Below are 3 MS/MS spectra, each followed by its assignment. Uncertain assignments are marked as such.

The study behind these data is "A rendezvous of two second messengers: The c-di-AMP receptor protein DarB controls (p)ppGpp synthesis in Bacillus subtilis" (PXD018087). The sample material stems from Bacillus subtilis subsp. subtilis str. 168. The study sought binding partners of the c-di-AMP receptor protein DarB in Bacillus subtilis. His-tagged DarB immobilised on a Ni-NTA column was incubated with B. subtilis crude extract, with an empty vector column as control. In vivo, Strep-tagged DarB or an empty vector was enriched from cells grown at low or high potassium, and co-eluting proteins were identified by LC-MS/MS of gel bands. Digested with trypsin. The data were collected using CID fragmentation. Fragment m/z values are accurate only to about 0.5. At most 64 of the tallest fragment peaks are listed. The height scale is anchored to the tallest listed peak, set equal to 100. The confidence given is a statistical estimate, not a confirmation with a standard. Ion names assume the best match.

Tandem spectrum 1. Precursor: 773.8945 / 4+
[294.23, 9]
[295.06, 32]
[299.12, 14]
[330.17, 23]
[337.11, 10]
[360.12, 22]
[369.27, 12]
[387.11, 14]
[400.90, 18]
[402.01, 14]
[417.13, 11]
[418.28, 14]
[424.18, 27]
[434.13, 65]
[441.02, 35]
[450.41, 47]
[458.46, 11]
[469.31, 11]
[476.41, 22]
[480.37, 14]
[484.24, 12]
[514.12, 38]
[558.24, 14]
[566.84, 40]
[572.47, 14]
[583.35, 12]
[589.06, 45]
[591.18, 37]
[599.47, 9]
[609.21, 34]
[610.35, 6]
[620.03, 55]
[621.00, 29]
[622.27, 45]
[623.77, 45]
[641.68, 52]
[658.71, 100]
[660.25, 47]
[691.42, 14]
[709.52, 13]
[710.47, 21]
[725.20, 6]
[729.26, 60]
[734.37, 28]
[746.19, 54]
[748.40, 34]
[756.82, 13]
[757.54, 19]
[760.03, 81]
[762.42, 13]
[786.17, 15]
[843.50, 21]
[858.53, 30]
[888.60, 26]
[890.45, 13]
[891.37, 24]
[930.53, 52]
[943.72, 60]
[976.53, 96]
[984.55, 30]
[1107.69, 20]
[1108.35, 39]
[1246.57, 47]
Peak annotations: none made
Rank 1: no confident match
Measured neutral mass: 3091.549 Da

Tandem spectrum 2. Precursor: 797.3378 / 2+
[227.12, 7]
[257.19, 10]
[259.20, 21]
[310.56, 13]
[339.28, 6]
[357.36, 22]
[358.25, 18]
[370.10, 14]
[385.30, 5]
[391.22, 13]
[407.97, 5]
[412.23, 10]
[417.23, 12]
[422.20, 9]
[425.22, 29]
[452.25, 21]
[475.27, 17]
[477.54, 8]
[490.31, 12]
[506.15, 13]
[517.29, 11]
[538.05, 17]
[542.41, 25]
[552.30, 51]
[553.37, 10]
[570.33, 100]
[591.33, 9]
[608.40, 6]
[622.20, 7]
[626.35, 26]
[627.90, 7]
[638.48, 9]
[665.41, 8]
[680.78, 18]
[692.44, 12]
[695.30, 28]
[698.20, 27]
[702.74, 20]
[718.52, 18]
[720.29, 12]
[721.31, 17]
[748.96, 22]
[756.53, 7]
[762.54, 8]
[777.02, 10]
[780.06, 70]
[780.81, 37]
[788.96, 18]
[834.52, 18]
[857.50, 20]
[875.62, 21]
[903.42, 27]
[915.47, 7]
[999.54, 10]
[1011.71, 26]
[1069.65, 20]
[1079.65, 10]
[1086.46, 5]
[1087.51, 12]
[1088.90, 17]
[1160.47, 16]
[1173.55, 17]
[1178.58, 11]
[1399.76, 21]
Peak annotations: none made
Rank 1: no confident match
Measured neutral mass: 1592.661 Da

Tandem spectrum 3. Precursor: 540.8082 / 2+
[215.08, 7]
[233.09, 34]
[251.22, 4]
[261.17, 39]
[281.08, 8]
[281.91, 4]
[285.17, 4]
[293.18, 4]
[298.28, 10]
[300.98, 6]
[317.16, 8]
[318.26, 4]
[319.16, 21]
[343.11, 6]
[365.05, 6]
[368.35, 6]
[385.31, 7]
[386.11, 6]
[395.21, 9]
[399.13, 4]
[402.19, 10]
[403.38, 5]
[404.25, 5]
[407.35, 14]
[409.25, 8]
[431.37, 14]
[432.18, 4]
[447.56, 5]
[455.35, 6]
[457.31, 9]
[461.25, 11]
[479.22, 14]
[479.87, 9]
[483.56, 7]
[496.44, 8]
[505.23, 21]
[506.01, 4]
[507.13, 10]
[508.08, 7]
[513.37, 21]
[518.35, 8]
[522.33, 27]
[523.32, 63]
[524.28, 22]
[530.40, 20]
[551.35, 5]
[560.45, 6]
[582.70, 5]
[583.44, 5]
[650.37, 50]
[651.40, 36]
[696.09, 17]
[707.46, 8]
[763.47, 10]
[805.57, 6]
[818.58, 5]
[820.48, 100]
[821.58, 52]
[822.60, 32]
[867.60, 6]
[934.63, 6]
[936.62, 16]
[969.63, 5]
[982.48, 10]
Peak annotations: y4 at 551.35; y5 +V at 650.37; y6 +I at 763.47; y7 +G at 820.48; b2 +LF at 261.17; b4 +GI at 431.37; b5 +V at 530.40; b7 +QF at 805.57; b8 +E at 934.63; a2 at 233.09; b4 iso1 at 432.18; y7 iso1 at 821.58
Rank 1: LFGIVQFEK (very likely, 85%)
Monoisotopic mass: 1079.6015 Da; Precursor error: +0.3 ppm; From protein: Carbamoyl phosphate synthase pyrimidine-specific large chain (pyrAB, P25994); Position in protein: 462-470; Measured neutral mass: 1079.602 Da